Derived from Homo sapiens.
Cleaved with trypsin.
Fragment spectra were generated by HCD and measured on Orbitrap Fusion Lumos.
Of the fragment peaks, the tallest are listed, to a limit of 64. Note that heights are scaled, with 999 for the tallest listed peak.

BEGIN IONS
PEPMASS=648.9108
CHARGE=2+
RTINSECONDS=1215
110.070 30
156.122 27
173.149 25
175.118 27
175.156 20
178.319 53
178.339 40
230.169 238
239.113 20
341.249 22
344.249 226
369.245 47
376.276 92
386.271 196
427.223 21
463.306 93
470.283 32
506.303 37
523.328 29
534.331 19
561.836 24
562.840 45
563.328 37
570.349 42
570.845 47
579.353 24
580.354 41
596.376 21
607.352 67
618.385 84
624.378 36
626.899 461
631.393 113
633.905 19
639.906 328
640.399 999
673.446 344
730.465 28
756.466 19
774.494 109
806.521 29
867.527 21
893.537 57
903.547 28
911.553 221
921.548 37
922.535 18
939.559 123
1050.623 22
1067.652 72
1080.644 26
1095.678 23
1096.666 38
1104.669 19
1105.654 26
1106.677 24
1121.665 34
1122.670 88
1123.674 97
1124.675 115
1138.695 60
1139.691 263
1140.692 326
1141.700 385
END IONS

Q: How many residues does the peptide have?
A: Residue count: 7.

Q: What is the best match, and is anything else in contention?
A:
1. [TMT6plex]-RHTPLSK[TMT6plex] | 99%

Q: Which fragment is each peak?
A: 110.07 (imm. H), 230.17 (cleaved tag), 239.11 (int. HT), 376.28 (y1), 386.27 (b1), 463.31 (y2), 506.30 (b2-NH3), 523.33 (b2), 596.38 (a3), 607.35 (b3-NH3), 624.38 (b3), 639.91 (precursor-H2O++), 640.40 (precursor-NH3++), 673.45 (y4), 774.49 (y5), 893.54 (y6-H2O), 911.55 (y6), 921.55 (b6)

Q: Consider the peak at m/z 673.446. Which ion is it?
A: The signal at m/z 673.446 corresponds to y4, namely the last 4 residues (PLSK), charge 1+.